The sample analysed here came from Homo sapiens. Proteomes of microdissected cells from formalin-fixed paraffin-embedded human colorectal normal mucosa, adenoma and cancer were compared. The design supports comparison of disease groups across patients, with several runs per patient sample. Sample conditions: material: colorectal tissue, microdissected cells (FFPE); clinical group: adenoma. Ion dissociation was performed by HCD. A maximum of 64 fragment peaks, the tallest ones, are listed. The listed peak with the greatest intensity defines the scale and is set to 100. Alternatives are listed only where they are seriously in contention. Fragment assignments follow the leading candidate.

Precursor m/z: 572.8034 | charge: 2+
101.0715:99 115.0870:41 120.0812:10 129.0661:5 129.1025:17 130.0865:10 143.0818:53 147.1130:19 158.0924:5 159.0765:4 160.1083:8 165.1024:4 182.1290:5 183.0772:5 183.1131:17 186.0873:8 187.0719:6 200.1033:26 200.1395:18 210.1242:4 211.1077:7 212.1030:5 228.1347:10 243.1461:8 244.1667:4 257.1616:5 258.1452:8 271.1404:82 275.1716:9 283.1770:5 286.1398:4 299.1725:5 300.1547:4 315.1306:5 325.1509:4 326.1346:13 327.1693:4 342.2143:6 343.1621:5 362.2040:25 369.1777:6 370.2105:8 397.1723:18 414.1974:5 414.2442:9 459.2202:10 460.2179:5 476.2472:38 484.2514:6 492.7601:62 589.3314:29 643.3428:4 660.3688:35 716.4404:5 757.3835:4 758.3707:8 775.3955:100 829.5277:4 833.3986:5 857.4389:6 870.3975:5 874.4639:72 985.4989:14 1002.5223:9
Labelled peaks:
* 147.11 = y1 +K
* 275.17 = y2 +Q
* 362.20 = y3 +S
* 476.25 = y4 +N
* 589.33 = y5 +L
* 660.37 = y6 +A
* 775.40 = y7 +D
* 874.46 = y8 +V
* 1002.52 = y9 +Q
* 143.08 = b2 +AA
* 271.14 = b3 +Q
* 370.21 = b4 +V
* 129.10 = y1-H2O
* 130.09 = y1-NH3
* 257.16 = y2-H2O
* 258.15 = y2-NH3
* 459.22 = y4-NH3
* 643.34 = y6-NH3
* 757.38 = y7-H2O
* 758.37 = y7-NH3
* 857.44 = y8-NH3
* 985.50 = y9-NH3
* 492.76 = y9-H2O²⁺
* 115.09 = a2
* 243.15 = a3
* 342.21 = a4
* 159.08 = internal DA-CO
* 187.07 = internal DA
* 200.10 = internal AQ
* 200.14 = internal QV-CO
* 228.13 = internal QV
* 286.14 = internal VDA
* 299.17 = internal AQV
* 300.15 = internal DAL
* 343.16 = internal QVD
* 414.20 = internal AQVD
* 101.07 = imm Q
Rank 1: AAQVDALNSQK (prob. 99%)
Molecular formula: C47H81N15O18; Calculated mass: 1143.5884 Da; Error: +3.4 ppm; Share of listed intensity explained: 83%; Cleavages seen: 9 of 10; Protein match: Ribonuclease T2 (RNASET2, O00584); Measured neutral mass: 1143.592 Da; Order taken from the database: none